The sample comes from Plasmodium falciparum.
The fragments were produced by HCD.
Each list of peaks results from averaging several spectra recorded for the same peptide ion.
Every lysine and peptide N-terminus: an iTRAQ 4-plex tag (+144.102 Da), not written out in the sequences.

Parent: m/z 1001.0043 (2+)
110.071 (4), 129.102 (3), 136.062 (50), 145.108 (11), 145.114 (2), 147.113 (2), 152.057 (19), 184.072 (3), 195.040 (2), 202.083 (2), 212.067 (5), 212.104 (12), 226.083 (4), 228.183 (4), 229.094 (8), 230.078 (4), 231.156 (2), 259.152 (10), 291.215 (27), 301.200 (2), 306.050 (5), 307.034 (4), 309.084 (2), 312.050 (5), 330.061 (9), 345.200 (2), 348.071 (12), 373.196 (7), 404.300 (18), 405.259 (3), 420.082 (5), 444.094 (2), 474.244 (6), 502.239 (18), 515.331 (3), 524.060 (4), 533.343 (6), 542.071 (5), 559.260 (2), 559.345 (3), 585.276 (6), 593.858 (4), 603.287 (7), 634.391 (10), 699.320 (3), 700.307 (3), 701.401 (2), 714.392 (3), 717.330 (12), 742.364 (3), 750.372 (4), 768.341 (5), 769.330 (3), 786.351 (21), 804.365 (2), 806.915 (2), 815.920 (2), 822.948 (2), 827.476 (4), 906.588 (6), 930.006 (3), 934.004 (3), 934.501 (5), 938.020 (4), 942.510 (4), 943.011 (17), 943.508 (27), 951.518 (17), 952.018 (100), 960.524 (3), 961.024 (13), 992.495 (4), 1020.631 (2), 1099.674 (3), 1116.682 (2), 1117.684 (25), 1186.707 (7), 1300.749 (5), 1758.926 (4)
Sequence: NNETNS[Phospho]PNKTELK
Probability: 0.99
Not ruled out: n/a
PTMs: phosphorylation on S6
Monoisotopic mass: 1999.9941 Da
Matched intensity: 55%
Backbone bonds with an ion: 12 of 12
Fragment assignments: 145.108: cleaved tag, 212.104: int. PN, 231.156: a1, 259.152: b1, 291.215: y1, 345.200: a2, 373.196: b2, 404.300: y2, 474.244: a3, 502.239: b3, 515.331: y3-H2O, 533.343: y3, 559.345: y7++, 585.276: b4-H2O, 593.858: y8-H3PO4++, 603.287: b4, 634.391: y4, 699.320: b5-H2O, 700.307: b5-NH3, 701.401: y10-H3PO4++, 714.392: int. PNKTE, 717.330: b5, 786.351: b6-H3PO4, 806.915: b12-H3PO4++, 822.948: y12-H3PO4++, 827.476: int. PNKTEL, 906.588: y5, 952.018: prec-H3PO4++, 992.495: prec-NH3++, 1020.631: y6, 1099.674: y7-H2O, 1117.684: y7, 1186.707: y8-H3PO4, 1300.749: y9-H3PO4